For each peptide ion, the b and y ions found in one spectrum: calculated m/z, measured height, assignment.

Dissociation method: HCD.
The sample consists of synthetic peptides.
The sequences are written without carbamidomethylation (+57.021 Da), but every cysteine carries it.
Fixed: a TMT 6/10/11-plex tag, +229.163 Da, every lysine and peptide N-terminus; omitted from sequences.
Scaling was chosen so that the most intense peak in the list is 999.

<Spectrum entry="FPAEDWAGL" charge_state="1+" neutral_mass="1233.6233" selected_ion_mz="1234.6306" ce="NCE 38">
<peak_mz>189.123 260.160 377.239 474.291 545.328 674.371 789.398 858.399 975.477 1046.514 1103.536</peak_mz>
<y>10 10 999 110 140 130 619 20 70 30 10</y>
<assignment>"y(2)" "y(3)" "b(1)" "b(2)" "b(3)" "b(4)" "b(5)" "y(8)" "b(6)" "b(7)" "b(8)"</assignment>
</Spectrum>

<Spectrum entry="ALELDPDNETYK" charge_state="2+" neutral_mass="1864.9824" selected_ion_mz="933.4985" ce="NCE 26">
<peak_mz>301.207 376.276 414.291 539.339 543.334 640.387 656.418 769.429 771.445 883.472 983.525 998.499 1095.552 1097.568 1210.579 1226.610 1323.663 1327.658 1452.706 1490.721 1565.790</peak_mz>
<y>120 120 110 60 210 90 130 20 999 210 150 10 759 70 100 30 70 20 40 20 30</y>
<assignment>"b(1)" "y(1)" "b(2)" "y(2)" "b(3)" "y(3)" "b(4)" "y(4)" "b(5)" "y(5)" "b(7)" "y(6)" "y(7)" "b(8)" "y(8)" "b(9)" "y(9)" "b(10)" "y(10)" "b(11)" "y(11)"</assignment>
</Spectrum>

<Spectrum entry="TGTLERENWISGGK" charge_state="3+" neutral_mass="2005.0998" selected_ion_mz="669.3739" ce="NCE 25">
<peak_mz>331.218 376.276 433.297 444.261 490.319 508.782 565.804 577.351 638.354 658.843 690.435 715.385 731.414 758.901 759.417 838.452 876.514 990.557 1119.600</peak_mz>
<y>130 130 110 120 280 100 160 999 539 200 320 500 240 220 100 300 130 70 80</y>
<assignment>"b(1)" "y(1)" "y(2)" "b(6)++" "y(3)" "b(7)++" "b(8)++" "y(4)" "y(9)++" "b(9)++" "y(5)" "b(10)++" "b(5)" "b(11)++" "y(11)++" "y(13)++" "y(6)" "y(7)" "y(8)"</assignment>
</Spectrum>

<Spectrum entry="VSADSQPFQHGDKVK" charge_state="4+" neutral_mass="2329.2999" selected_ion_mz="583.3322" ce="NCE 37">
<peak_mz>329.239 376.276 381.241 416.271 416.805 423.927 472.950 474.318 475.344 487.308 502.829 505.301 571.358 602.335 619.328 635.388 689.367 708.922 757.448 817.425 832.602 1004.650 1061.547 1141.709 1189.605</peak_mz>
<y>130 340 210 70 280 20 40 90 60 170 779 330 999 769 40 360 340 260 699 639 40 40 60 40 40</y>
<assignment>"b(1)" "y(1)" "y(6)+++" "b(2)" "y(3)++" "y(7)+++" "y(8)+++" "y(4)++" "y(2)" "b(3)" "y(5)++" "y(9)+++" "y(6)++" "b(4)" "b(13)+++" "y(7)++" "b(5)" "y(8)++" "y(9)++" "b(6)" "y(3)" "y(5)" "b(8)" "y(6)" "b(9)"</assignment>
</Spectrum>

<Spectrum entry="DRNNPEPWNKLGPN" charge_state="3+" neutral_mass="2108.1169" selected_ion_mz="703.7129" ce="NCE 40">
<peak_mz>133.061 230.114 251.153 287.135 308.174 345.197 365.196 400.219 413.722 478.243 501.298 526.770 615.341 619.809 676.831 729.384 757.477 826.437 855.460 871.520 912.002 940.513 955.479 1052.532 1057.599 1154.652 1238.612 1352.654</peak_mz>
<y>88 779 250 323 220 309 543 59 426 999 118 353 103 88 162 206 103 29 73 103 15 29 235 15 29 103 15 59</y>
<assignment>"y(1)" "y(2)" "b(2)++" "y(3)" "b(3)++" "b(1)" "b(4)++" "y(4)" "b(5)++" "b(6)++" "b(2)" "b(7)++" "b(3)" "b(8)++" "b(9)++" "b(4)" "y(5)" "b(5)" "b(10)++" "y(6)" "b(11)++" "b(12)++" "b(6)" "b(7)" "y(7)" "y(8)" "b(8)" "b(9)"</assignment>
</Spectrum>

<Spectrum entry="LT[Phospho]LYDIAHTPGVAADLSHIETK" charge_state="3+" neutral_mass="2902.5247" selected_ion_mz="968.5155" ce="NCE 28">
<peak_mz>343.254 376.276 428.758 472.274 477.323 524.268 528.816 586.330 606.366 618.815 637.352 657.367 669.339 719.450 735.412 783.938 795.910 800.416 831.429 834.462 856.509 866.947 902.991 915.443 924.461 938.510 943.541 981.003 995.052 1024.519 1028.527 1052.565 1056.625 1093.048 1099.564 1134.097 1149.590 1171.652 1190.639 1236.623 1242.689 1313.726 1566.869</peak_mz>
<y>180 220 90 40 160 150 100 30 360 190 40 40 410 220 40 999 100 40 120 250 160 50 110 170 180 120 180 90 120 40 70 60 130 50 110 80 50 80 160 60 120 120 210</y>
<assignment>"b(1)" "y(1)" "y(5)++" "y(6)++" "y(2)" "b(2)" "y(7)++" "y(8)++" "y(3)" "b(8)++" "b(3)" "y(10)++" "b(9)++" "y(4)" "y(12)++" "y(13)++" "b(12)++" "b(4)" "b(13)++" "y(14)++" "y(5)" "b(14)++" "y(15)++" "b(5)" "b(15)++" "y(16)++" "y(6)" "b(16)++" "y(17)++" "b(17)++" "b(6)" "y(18)++" "y(7)" "b(18)++" "b(7)" "y(19)++" "b(19)++" "y(8)" "y(20)++" "b(8)" "y(9)" "y(10)" "y(13)"</assignment>
</Spectrum>

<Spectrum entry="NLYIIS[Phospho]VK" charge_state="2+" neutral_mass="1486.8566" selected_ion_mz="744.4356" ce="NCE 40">
<peak_mz>344.213 376.276 457.297 475.344 620.361 733.445 755.427 846.529 1144.658</peak_mz>
<y>999 889 879 300 999 599 40 150 90</y>
<assignment>"b(1)" "y(1)" "b(2)" "y(2)" "b(3)" "b(4)" "y(4)" "b(5)" "y(7)"</assignment>
</Spectrum>

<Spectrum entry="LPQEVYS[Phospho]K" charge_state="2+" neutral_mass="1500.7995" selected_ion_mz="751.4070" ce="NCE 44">
<peak_mz>343.254 376.276 440.307 568.366 697.408 796.477</peak_mz>
<y>999 410 60 110 220 50</y>
<assignment>"b(1)" "y(1)" "b(2)" "b(3)" "b(4)" "b(5)"</assignment>
</Spectrum>

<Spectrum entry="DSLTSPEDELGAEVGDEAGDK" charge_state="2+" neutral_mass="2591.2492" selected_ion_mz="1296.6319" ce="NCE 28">
<peak_mz>345.197 376.276 545.313 548.324 619.361 646.361 733.393 748.404 920.452 959.488 1019.521 1074.515 1203.558 1219.600 1276.622 1316.642 1518.749</peak_mz>
<y>699 999 200 200 200 300 500 500 300 200 200 500 200 100 200 200 300</y>
<assignment>"b(1)" "y(1)" "b(3)" "y(3)" "y(4)" "b(4)" "b(5)" "y(5)" "y(7)" "b(7)" "y(8)" "b(8)" "b(9)" "y(10)" "y(11)" "b(10)" "y(13)"</assignment>
</Spectrum>

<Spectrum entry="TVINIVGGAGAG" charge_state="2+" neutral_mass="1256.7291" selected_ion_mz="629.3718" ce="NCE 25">
<peak_mz>147.076 204.098 275.135 332.156 389.178 488.246 543.370 657.413 770.497 869.566 926.587 983.609 1054.646 1111.667</peak_mz>
<y>105 158 158 105 315 105 105 420 999 946 263 158 210 105</y>
<assignment>"y(2)" "y(3)" "y(4)" "y(5)" "y(6)" "y(7)" "b(3)" "b(4)" "b(5)" "b(6)" "b(7)" "b(8)" "b(9)" "b(10)"</assignment>
</Spectrum>

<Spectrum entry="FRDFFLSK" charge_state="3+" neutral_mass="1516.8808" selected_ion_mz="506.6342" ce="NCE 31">
<peak_mz>267.173 288.700 324.687 376.276 398.221 463.308 471.755 528.297 576.392 723.460 870.529</peak_mz>
<y>20 150 999 30 20 90 20 10 50 40 430</y>
<assignment>"b(2)++" "y(3)++" "b(3)++" "y(1)" "b(4)++" "y(2)" "b(5)++" "b(6)++" "y(3)" "y(4)" "y(5)"</assignment>
</Spectrum>

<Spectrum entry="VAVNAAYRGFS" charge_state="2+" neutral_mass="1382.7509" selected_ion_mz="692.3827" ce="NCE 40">
<peak_mz>106.050 253.118 329.239 400.276 466.241 499.344 537.817 566.327 613.387 629.304 639.861 684.424 700.341 755.461 771.378 885.421 918.525 984.490 1055.527</peak_mz>
<y>10 90 999 859 110 370 160 50 579 60 40 480 70 490 160 140 90 110 360</y>
<assignment>"y(1)" "y(2)" "b(1)" "b(2)" "y(4)" "b(3)" "b(8)++" "b(9)++" "b(4)" "y(5)" "b(10)++" "b(5)" "y(6)" "b(6)" "y(7)" "y(8)" "b(7)" "y(9)" "y(10)"</assignment>
</Spectrum>

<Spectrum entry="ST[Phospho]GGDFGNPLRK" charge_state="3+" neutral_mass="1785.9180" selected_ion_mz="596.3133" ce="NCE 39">
<peak_mz>317.202 371.760 376.276 428.782 457.293 498.216 530.827 588.340 616.851 645.362 727.286 742.514 1045.419</peak_mz>
<y>100 90 340 20 30 30 999 40 20 290 80 20 10</y>
<assignment>"b(1)" "y(4)++" "y(1)" "y(5)++" "y(6)++" "b(2)" "y(7)++" "y(8)++" "y(9)++" "y(10)++" "b(5)" "y(4)" "b(8)"</assignment>
</Spectrum>